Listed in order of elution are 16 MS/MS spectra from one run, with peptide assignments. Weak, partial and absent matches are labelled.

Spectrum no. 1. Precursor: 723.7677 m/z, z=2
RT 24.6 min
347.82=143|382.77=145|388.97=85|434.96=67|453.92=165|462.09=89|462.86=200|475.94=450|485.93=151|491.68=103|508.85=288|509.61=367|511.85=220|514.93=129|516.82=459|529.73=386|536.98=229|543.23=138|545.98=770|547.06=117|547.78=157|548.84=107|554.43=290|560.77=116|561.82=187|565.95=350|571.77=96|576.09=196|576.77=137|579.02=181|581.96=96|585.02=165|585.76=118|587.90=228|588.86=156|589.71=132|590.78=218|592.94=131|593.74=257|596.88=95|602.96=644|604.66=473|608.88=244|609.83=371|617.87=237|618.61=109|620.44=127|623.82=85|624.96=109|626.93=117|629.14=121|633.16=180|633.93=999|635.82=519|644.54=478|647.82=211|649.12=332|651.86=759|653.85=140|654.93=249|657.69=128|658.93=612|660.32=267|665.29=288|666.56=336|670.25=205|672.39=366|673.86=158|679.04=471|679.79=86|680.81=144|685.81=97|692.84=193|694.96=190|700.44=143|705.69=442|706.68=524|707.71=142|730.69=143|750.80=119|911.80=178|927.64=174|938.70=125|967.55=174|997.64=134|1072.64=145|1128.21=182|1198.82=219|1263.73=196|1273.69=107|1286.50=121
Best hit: not identified
Observed mass: 1445.521 Da

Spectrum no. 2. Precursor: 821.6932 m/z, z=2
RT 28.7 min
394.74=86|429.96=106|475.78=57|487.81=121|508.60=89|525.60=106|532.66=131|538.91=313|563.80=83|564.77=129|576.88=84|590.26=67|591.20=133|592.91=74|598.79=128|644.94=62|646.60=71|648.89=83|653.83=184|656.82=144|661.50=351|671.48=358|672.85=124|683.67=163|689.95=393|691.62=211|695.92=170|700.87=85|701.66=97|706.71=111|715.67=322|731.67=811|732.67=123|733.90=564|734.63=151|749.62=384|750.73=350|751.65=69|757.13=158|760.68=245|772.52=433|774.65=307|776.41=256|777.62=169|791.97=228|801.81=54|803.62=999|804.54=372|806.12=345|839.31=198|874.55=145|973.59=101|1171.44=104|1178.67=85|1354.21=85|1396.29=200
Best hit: no peptide assigned
Observed mass: 1641.372 Da

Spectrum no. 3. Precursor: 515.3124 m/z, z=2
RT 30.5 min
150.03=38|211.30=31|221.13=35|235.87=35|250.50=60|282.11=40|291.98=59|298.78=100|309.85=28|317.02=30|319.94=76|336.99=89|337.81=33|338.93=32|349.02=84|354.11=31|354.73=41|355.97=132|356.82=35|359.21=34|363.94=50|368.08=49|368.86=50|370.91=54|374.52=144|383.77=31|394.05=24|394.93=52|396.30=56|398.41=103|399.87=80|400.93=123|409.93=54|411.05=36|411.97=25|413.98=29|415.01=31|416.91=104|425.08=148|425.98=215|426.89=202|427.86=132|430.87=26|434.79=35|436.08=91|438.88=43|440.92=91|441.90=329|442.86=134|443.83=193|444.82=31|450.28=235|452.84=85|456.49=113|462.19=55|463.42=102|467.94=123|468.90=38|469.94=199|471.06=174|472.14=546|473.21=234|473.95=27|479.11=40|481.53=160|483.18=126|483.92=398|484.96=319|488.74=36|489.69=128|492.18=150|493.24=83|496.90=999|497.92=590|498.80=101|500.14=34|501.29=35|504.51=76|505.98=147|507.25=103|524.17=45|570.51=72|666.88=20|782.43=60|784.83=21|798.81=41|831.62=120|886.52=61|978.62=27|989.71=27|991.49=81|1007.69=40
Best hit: unidentified
Observed mass: 1028.610 Da

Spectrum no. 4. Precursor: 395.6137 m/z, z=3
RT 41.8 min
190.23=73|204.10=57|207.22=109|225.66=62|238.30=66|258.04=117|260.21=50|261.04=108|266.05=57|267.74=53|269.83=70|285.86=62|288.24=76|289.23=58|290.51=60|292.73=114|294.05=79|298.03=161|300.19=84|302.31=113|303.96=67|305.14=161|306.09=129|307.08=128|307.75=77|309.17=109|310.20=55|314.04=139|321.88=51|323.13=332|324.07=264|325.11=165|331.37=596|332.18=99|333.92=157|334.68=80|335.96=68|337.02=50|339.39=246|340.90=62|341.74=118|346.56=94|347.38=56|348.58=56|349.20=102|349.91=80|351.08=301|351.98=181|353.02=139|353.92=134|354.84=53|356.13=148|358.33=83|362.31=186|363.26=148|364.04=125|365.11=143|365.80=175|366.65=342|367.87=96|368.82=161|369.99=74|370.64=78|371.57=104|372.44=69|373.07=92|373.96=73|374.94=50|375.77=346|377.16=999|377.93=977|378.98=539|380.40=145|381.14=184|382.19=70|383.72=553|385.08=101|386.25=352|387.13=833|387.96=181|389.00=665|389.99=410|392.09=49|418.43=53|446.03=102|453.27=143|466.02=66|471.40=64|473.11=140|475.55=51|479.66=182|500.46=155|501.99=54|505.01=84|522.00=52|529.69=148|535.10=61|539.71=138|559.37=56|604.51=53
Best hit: none found
Observed mass: 1183.819 Da

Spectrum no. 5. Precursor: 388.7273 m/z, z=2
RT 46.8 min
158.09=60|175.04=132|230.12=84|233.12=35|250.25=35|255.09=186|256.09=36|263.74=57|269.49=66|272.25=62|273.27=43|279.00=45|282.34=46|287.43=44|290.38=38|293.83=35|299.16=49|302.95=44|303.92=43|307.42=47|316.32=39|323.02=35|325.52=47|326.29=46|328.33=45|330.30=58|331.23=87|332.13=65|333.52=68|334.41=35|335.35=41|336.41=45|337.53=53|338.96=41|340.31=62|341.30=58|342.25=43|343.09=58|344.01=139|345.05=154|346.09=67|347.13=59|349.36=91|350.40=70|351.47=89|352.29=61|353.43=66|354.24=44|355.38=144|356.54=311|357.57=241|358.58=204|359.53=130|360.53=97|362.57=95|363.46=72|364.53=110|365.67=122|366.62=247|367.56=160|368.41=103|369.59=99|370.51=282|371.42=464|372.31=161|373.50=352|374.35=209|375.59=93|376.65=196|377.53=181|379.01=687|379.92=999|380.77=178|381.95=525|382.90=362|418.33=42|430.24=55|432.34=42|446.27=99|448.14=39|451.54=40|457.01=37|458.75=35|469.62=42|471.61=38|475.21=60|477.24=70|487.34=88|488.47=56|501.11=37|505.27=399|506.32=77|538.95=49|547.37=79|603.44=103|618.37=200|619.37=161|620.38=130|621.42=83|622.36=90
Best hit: no peptide assigned
Observed mass: 775.440 Da

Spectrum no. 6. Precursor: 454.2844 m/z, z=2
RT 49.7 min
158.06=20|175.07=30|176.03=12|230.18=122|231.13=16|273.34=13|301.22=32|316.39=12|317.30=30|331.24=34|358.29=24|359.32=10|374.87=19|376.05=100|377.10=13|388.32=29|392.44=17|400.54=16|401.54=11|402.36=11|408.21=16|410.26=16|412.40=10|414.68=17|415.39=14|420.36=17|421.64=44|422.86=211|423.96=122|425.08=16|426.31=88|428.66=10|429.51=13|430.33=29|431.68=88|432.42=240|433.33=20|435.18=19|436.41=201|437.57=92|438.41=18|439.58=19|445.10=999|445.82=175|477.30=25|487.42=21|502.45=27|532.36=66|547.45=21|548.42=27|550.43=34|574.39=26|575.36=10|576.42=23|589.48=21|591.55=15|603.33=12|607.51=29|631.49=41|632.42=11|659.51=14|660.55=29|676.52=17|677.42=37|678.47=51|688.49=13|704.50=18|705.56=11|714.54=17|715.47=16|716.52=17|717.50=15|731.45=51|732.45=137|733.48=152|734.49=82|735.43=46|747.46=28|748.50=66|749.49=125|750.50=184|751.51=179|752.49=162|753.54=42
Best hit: unknown
Observed mass: 906.554 Da

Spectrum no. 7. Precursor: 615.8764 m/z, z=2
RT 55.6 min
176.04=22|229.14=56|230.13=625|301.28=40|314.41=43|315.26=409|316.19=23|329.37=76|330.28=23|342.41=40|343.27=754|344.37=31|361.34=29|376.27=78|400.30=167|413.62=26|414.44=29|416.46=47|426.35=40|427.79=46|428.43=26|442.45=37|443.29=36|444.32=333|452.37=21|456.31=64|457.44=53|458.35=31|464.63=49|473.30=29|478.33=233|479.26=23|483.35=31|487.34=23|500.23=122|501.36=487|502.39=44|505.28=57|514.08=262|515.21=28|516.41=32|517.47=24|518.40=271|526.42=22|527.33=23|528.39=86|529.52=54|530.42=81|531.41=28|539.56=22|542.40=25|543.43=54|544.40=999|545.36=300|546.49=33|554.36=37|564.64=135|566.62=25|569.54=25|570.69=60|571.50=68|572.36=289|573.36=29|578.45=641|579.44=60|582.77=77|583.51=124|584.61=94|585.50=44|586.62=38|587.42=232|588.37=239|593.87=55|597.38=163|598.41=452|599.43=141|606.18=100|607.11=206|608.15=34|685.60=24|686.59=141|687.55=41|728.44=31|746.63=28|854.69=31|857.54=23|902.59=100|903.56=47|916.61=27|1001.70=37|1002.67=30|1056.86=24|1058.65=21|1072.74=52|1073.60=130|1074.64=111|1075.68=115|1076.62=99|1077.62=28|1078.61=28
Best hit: [+229.1629]-VK[+229.1629]PATAEG
Chance of being right: 45%
Could also be: nothing close
Observed mass: 1229.738 Da
Fragment matches:
ion	m/z
b7++	578.45
b6++	514.08
b5++	478.33
precursor-H2O++	607.11
b2	686.59
y7	902.59
b1	329.37
y7 iso1	903.56
b2 iso1	687.55
a1	301.28
b4	854.69
y6-H2O	527.33

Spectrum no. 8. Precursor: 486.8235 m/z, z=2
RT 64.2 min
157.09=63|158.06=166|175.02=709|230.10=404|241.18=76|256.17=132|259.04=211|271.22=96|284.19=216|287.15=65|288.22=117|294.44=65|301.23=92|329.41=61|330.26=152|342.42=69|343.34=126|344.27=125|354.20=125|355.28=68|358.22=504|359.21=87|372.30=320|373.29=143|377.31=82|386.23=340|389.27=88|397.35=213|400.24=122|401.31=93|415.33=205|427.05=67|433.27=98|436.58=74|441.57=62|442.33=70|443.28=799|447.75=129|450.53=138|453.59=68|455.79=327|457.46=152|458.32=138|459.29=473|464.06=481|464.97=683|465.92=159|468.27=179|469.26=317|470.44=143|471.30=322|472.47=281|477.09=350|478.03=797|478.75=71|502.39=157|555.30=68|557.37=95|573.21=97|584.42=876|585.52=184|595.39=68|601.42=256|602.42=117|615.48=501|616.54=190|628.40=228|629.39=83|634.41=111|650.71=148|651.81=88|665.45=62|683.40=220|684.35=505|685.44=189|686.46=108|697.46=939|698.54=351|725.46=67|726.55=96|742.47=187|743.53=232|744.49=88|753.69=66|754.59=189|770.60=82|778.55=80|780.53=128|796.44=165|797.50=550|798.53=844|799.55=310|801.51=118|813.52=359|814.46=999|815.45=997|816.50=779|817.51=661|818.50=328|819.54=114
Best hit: [+229.1629]-ASLLAIR
Chance of being right: 85%
Could also be: nothing close
PTMs: a TMT 6/10/11-plex tag on the N-terminus; Bond coverage: 3 of 6; From protein: Multidrug resistance efflux pump (syc1940_d, A0A0H3K4E2); Protein positions: 220-226; Observed mass: 971.632 Da
Fragment matches:
ion	m/z
b6	798.53
precursor-H2O++	478.03
y1	175.02
b6 iso1	799.55
y1-NH3	158.06
b6-H2O	780.53
y2	288.22
y2-NH3	271.22
b1	301.23
y1-H2O	157.09

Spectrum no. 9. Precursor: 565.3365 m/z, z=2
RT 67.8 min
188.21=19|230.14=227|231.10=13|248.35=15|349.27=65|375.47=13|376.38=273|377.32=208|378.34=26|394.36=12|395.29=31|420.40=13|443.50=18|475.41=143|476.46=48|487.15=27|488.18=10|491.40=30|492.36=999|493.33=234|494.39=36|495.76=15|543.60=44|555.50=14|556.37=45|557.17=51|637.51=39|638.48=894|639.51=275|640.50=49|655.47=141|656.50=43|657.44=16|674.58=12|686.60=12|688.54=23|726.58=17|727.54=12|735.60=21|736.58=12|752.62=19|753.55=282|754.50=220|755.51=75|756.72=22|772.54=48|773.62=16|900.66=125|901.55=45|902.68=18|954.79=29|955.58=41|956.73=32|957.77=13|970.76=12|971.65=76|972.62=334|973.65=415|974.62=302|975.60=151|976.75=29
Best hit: not identified
Observed mass: 1128.658 Da

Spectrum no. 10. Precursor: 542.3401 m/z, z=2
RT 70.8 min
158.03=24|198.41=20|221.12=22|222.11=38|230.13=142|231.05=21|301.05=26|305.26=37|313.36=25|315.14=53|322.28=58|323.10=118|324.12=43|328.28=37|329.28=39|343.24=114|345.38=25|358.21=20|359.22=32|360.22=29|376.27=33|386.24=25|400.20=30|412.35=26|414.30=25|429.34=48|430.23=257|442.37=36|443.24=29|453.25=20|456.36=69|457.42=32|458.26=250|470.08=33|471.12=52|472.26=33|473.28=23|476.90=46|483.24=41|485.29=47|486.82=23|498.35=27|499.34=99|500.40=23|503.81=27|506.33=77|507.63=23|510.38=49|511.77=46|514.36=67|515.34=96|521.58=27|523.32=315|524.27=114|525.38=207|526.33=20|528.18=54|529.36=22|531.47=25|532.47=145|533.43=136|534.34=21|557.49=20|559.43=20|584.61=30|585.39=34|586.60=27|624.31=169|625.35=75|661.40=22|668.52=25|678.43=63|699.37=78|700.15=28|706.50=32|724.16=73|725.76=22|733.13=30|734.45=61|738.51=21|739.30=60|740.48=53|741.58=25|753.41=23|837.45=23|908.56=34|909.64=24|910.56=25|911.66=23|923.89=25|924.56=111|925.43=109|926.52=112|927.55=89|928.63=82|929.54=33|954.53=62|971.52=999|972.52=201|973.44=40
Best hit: [+229.1629]-LLENPLR
Chance of being right: 55%
Could also be: nothing close
Observed mass: 1082.666 Da
Fragment matches:
ion	m/z
b1	343.24
y4	499.34
b4	699.37
b2	456.36
b3	585.39
y4 iso1	500.40
a3	557.49

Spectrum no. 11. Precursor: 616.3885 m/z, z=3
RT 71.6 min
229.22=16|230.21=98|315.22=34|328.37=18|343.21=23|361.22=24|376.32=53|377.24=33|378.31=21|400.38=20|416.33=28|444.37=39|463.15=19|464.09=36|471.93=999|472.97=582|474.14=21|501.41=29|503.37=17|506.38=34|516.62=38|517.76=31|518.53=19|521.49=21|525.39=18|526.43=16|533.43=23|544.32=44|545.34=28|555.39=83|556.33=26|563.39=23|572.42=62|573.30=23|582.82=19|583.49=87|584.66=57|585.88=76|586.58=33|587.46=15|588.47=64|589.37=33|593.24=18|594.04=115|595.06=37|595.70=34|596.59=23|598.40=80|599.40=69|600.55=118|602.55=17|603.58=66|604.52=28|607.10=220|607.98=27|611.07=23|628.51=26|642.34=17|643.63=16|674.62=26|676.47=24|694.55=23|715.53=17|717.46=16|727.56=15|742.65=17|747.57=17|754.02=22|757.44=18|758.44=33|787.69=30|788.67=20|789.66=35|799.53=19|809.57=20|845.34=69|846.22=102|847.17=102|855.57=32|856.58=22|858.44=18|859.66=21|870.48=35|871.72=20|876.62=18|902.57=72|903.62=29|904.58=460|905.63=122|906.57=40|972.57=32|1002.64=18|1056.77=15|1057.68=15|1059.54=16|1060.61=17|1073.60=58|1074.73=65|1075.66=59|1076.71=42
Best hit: no peptide assigned
Observed mass: 1846.144 Da

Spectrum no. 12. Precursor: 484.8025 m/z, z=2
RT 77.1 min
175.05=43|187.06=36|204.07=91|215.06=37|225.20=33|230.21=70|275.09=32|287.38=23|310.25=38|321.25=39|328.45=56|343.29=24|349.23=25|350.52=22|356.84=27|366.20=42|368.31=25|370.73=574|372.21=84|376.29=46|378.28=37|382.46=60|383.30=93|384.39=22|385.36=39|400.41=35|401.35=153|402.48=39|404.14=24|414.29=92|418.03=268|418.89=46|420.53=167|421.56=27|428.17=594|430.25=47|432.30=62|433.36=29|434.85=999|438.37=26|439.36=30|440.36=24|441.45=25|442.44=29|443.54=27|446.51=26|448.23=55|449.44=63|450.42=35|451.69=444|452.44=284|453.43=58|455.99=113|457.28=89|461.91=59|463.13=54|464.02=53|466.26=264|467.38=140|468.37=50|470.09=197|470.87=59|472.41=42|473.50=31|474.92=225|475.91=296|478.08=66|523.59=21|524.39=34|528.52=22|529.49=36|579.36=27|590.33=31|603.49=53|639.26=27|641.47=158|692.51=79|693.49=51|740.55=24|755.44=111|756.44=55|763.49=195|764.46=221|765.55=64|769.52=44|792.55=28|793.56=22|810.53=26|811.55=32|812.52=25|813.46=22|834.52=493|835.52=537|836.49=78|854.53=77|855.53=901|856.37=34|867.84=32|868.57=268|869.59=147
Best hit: unknown
Observed mass: 967.590 Da

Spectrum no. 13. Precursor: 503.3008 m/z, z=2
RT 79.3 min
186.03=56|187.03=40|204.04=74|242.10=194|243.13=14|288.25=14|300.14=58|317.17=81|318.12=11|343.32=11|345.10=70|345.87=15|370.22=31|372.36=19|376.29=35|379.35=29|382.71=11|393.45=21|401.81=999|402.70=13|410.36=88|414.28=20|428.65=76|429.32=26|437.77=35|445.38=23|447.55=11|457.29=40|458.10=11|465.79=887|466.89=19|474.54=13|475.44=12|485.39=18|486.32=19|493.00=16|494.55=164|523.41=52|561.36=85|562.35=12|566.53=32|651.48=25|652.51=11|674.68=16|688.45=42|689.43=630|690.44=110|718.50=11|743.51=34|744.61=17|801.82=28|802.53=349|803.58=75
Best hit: [+229.1629]-LAFQLQG
Chance of being right: 90%
Could also be: nothing close
PTMs: a TMT 6/10/11-plex tag on the N-terminus; Bond coverage: 4 of 6; From protein: ANL29 (sepT1, Q8KUV1); Protein positions: 110-116; Observed mass: 1004.587 Da
Fragment matches:
ion	m/z
b4	689.43
b5	802.53
precursor-H2O++	494.55
b4 iso1	690.44
b3	561.36
y3	317.17
b5 iso1	803.58
y2	204.04
y3-NH3	300.14
y2-H2O	186.03
y4	445.38
b2	414.28
b3 iso1	562.35

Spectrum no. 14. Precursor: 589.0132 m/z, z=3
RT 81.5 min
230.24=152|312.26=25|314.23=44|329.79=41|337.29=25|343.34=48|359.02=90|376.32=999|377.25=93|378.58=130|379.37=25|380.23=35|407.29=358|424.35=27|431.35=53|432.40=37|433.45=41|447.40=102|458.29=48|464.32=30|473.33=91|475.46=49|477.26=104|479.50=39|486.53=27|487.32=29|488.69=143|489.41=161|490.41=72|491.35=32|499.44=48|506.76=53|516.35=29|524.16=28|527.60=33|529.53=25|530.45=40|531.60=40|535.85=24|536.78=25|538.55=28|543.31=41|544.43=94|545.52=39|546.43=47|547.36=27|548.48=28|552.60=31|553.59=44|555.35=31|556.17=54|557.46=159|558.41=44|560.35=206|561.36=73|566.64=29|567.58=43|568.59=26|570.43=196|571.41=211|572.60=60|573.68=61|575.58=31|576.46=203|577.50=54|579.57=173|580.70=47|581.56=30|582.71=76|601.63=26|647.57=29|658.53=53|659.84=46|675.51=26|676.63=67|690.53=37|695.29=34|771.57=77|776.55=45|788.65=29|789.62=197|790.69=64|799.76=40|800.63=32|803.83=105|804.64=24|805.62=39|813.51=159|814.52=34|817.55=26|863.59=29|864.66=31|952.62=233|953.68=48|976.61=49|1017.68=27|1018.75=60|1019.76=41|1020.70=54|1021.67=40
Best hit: [+42.0106]-M[+15.9949]NQK[+229.1629]LSRFPK[+229.1629]
Chance of being right: 30%
Could also be: [+229.1629]-EFLQRWAEVK[+229.1629] picked at isotope +1 [25%]
More than one peptide fits the precursor and some of the fragments.
Observed mass: 1764.018 Da
Fragment matches, assuming the first:
ion	m/z
y1	376.32
b4	789.62
y1 iso1	377.25
y2	473.33
b4 iso1	790.69
y6	976.61
y4	776.55
y5	863.59

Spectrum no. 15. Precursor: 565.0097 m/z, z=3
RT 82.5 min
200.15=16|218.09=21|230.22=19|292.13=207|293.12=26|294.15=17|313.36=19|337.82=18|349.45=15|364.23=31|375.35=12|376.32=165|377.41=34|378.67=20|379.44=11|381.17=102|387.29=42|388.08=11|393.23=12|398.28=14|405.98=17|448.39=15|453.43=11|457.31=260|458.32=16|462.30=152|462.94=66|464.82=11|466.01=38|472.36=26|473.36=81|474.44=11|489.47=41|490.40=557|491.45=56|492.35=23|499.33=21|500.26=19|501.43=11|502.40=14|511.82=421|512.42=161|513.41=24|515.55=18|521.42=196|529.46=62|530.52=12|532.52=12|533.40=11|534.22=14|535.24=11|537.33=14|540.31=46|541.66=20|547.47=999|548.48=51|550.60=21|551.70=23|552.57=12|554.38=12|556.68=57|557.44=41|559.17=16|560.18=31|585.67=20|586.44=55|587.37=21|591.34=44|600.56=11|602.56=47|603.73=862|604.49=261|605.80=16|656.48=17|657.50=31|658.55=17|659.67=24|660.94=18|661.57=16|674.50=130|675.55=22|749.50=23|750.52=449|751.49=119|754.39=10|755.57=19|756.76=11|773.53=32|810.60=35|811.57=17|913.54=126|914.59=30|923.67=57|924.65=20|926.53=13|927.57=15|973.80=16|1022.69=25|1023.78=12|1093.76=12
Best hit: not identified
Observed mass: 1692.007 Da

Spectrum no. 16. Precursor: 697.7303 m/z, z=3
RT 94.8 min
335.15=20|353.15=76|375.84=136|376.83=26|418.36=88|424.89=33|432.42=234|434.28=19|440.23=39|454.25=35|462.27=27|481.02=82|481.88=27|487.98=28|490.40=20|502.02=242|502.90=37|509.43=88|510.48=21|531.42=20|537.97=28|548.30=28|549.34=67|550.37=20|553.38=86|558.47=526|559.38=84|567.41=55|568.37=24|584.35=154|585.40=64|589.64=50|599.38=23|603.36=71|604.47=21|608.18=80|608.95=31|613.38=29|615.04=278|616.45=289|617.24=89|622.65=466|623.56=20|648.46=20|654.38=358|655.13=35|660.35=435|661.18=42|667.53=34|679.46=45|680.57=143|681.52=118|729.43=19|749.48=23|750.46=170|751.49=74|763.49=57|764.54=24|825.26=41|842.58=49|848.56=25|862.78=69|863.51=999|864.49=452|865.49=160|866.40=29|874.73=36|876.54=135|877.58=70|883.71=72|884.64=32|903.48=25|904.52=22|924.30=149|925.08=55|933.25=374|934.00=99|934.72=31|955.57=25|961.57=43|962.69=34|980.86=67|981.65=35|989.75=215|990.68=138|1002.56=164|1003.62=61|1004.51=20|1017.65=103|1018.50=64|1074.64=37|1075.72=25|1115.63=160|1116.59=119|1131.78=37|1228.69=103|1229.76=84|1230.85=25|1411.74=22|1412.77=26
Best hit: unidentified
Observed mass: 2090.169 Da

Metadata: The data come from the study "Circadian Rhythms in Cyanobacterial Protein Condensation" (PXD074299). This sample is of Synechococcus elongatus PCC 7942 = FACHB-805 origin. Pellet and supernatant proteins chloroform-methanol extracted, trypsin digested, TMT labelled and fractionated; nano C18 Reprosil column, 180 min ACN gradient, Orbitrap Fusion Lumos DDA top20 HCD. Conditions of this sample: strain: PCC 7942; time: dusk; extract: insoluble pellet fraction. Digestion of the proteins employed trypsin. For these measurements the instrument was Orbitrap Fusion Lumos and fragmentation was done by CID. Fragment m/z values are accurate only to about 0.5.